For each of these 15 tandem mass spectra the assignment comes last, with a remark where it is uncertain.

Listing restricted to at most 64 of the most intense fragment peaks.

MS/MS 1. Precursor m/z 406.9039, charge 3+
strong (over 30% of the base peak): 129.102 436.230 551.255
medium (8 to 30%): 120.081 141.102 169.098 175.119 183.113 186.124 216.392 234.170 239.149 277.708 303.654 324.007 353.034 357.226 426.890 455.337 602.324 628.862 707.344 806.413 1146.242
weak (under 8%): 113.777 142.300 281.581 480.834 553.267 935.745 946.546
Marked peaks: no assignments
Putative peptide: none found

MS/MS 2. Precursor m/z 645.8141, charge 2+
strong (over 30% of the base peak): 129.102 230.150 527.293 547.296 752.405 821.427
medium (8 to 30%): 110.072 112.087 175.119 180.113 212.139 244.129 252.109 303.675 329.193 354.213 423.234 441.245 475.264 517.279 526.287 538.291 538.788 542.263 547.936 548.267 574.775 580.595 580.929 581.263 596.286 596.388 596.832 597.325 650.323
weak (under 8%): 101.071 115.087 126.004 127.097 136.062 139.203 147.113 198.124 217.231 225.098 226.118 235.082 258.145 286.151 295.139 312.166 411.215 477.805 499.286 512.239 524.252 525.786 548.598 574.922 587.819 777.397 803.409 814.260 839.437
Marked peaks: no assignments
Putative peptide: no confident match

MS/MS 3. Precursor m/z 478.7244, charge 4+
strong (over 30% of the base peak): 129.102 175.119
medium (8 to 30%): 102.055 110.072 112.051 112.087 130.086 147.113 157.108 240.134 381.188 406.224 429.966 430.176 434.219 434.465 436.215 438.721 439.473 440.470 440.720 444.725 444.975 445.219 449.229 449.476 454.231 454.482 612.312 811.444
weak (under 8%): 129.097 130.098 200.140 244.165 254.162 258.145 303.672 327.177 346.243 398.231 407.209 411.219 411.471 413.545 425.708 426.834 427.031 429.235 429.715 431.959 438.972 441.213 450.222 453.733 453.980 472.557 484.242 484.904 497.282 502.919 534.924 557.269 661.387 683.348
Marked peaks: no assignments
Putative peptide: no confident match

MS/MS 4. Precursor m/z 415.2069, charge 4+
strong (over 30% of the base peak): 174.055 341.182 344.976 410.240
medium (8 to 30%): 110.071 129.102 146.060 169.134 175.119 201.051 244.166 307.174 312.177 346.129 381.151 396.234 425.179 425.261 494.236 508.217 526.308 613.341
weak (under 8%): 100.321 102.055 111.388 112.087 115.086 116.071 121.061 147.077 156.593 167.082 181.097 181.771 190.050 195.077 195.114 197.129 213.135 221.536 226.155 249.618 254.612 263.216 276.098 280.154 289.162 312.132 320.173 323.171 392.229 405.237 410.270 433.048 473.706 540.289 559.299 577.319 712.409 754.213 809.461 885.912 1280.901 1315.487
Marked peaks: [(175.12, "y1"), (312.18, "y2"), (156.59, "y2^2"), (425.26, "y3"), (213.14, "y3^2"), (526.31, "y4"), (613.34, "y5"), (307.17, "y5^2"), (712.41, "y6"), (809.46, "y7"), (405.24, "y7^2"), (312.13, "b3"), (425.18, "b7^2"), (473.71, "b8^2"), (396.23, "y7-H2O^2"), (381.15, "b4-H3PO4"), (494.24, "b5-H3PO4"), (147.08, "a2"), (102.06, "immonium E"), (110.07, "immonium H"), (112.09, "immonium R-NH3")]
Putative peptide: SSHS[Phospho]IKEPVSTLHR (confidence 75%); or S[Phospho]SHSIKEPVSTLHR (confidence 10%); or SS[Phospho]HSIKEPVSTLHR (confidence 10%)
The fragments leave the site open.

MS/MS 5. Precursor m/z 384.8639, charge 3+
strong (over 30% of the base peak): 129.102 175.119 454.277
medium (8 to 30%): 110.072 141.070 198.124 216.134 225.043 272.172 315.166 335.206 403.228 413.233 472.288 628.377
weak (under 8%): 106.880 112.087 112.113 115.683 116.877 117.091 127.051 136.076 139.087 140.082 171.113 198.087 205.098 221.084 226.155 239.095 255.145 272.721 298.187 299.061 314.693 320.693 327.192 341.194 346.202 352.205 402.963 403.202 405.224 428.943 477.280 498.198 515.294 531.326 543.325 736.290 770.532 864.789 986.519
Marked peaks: [(175.12, "y1"), (403.23, "y3"), (531.33, "y4"), (628.38, "y5"), (314.69, "y5^2"), (413.23, "y7-H3PO4^2"), (477.28, "y8-H3PO4^2"), (352.21, "parent-H3PO4^3"), (112.09, "immonium R-NH3")]
Putative peptide: TKS[Phospho]QPKLDR (confidence 98%)
Bond coverage: 4 of 8

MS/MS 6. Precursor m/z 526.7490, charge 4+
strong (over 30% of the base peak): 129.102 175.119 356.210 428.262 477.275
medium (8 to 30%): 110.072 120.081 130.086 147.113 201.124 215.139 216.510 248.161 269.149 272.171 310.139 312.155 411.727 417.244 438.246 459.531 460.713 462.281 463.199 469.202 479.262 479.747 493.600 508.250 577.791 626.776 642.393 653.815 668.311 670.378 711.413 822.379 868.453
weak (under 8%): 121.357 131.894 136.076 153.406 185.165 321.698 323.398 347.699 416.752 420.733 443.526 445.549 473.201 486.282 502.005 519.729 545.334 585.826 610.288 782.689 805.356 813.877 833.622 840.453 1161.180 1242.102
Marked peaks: no assignments
Putative peptide: no confident match

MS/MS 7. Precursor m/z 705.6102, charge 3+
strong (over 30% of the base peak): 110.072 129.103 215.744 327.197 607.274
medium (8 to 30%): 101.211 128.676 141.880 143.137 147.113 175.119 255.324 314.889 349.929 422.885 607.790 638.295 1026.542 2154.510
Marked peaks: no assignments
Putative peptide: unassigned

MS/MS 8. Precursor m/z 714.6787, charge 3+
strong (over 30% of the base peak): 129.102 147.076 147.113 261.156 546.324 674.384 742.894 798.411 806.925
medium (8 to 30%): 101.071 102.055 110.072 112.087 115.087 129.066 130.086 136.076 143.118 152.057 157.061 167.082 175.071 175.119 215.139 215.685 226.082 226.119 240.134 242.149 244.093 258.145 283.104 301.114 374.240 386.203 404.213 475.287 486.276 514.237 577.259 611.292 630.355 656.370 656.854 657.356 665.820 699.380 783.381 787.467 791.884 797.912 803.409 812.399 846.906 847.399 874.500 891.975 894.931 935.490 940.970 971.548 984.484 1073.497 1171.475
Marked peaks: [(147.11, "y1"), (261.16, "y2"), (374.24, "y3"), (475.29, "y4"), (546.32, "y5"), (674.38, "y6"), (787.47, "y7"), (874.50, "y8"), (971.55, "y9"), (486.28, "y9^2"), (791.88, "y14^2"), (940.97, "y17^2"), (984.48, "y18^2"), (175.07, "b2"), (1171.48, "b11"), (129.10, "y1-H2O"), (130.09, "y1-NH3"), (656.37, "y6-H2O"), (657.36, "y6-NH3"), (699.38, "y13-H3PO4^2"), (742.89, "y14-H3PO4^2"), (806.93, "y15-H3PO4^2"), (846.91, "y15-H2O^2"), (847.40, "y15-NH3^2"), (891.98, "y17-H3PO4^2"), (935.49, "y18-H3PO4^2"), (157.06, "b2-H2O"), (244.09, "b3-H2O"), (301.11, "b4-H2O"), (1073.50, "b11-H3PO4"), (147.08, "a2"), (215.14, "int. TL"), (240.13, "int. SGL-H2O"), (242.15, "int. LQ"), (258.15, "int. SGL"), (386.20, "int. SGLQ"), (101.07, "immonium Q"), (112.09, "immonium R-NH3")]
Putative peptide: SSSGLQSS[Phospho]RSNPSIQATLNK (confidence 60%); or SSSGLQSSRS[Phospho]NPSIQATLNK (confidence 25%); or SSSGLQS[Phospho]SRSNPSIQATLNK (confidence 10%)
The fragments leave the site open.

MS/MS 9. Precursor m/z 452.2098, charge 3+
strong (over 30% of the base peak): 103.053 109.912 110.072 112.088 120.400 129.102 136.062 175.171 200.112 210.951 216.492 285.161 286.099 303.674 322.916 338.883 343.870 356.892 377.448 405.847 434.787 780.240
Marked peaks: no assignments
Putative peptide: unidentified

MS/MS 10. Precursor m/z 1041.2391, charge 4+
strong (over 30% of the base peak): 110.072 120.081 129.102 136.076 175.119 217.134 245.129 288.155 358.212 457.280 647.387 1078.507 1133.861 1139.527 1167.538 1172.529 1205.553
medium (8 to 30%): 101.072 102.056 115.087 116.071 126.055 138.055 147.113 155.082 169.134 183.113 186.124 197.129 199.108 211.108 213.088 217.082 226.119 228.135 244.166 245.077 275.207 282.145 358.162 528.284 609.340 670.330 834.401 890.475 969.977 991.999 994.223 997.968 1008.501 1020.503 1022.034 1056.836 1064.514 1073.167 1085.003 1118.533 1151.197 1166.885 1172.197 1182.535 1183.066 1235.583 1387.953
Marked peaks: no assignments
Putative peptide: none found

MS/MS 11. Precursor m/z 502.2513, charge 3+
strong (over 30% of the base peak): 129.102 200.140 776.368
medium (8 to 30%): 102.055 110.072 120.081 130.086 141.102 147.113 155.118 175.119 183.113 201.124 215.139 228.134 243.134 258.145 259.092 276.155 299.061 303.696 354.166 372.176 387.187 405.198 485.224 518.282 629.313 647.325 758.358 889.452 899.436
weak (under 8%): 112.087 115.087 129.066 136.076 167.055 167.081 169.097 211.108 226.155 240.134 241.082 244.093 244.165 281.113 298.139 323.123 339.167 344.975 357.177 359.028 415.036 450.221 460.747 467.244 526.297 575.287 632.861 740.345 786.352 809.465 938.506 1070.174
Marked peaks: no assignments
Putative peptide: none found

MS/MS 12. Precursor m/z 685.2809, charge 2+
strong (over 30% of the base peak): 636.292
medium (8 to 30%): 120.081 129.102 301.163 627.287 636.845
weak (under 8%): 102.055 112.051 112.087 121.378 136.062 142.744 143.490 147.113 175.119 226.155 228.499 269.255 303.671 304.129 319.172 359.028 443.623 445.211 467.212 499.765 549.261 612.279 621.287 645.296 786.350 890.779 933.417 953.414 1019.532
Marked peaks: no assignments
Putative peptide: not identified

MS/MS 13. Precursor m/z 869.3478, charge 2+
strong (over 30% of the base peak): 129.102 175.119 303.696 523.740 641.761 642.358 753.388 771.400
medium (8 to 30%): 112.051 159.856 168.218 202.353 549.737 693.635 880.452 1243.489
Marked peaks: no assignments
Putative peptide: no reliable match

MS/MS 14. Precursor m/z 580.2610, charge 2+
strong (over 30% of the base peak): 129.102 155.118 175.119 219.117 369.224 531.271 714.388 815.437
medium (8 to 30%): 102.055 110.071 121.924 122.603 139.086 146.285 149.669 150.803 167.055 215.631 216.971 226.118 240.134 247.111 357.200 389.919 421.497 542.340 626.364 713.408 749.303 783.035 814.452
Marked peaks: no assignments
Putative peptide: none found

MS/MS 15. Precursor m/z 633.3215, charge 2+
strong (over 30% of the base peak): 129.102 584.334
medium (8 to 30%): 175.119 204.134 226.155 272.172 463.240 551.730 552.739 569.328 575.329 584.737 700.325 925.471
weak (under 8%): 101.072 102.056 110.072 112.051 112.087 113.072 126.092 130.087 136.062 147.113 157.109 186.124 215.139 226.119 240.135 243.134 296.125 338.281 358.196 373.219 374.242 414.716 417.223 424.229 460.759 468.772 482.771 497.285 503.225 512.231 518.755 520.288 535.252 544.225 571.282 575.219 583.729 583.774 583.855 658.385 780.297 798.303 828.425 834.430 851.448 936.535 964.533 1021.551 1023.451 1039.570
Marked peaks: no assignments
Putative peptide: no reliable match

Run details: The sample was prepared from Homo sapiens. Instrument of acquisition: Q Exactive HF.